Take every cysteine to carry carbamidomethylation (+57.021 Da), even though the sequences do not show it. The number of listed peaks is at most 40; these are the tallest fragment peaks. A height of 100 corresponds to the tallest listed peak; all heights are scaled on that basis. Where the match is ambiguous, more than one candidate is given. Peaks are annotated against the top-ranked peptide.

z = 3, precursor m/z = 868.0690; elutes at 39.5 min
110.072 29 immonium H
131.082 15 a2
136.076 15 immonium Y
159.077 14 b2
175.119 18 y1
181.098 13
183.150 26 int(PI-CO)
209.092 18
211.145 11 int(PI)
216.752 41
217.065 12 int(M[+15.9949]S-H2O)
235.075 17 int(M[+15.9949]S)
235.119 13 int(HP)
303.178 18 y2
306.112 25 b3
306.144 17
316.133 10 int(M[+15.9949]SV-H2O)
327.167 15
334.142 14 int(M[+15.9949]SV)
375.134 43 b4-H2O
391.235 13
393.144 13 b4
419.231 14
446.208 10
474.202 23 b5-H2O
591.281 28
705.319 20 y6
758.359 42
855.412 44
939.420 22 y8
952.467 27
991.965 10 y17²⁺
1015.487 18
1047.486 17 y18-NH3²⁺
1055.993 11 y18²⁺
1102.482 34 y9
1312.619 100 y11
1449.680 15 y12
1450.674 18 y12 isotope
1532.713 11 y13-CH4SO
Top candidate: SAM[+15.9949]SVQSSLVM[+15.9949]HPIYAYGSEEQR
Certainty: 0.99
Mods: oxidation on M3 and oxidation on M11
Elemental formula: C110H172N30O39S2
Precursor mass error: +0.5 ppm
Bonds covered: 12 of 22
Protein's organism: Homo sapiens
Stretches of unproven order: S1-A2, S7-M11, P13-I14, A16-Y17, G18-E21

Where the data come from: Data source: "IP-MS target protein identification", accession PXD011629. Sample details: material: SDS-PAGE gel band of immunoprecipitate; treatment: immunoprecipitation with monoclonal antibody; extract: antibody pull-down, in-gel digest. The proteins underwent trypsin digestion. Peptides were fragmented with HCD.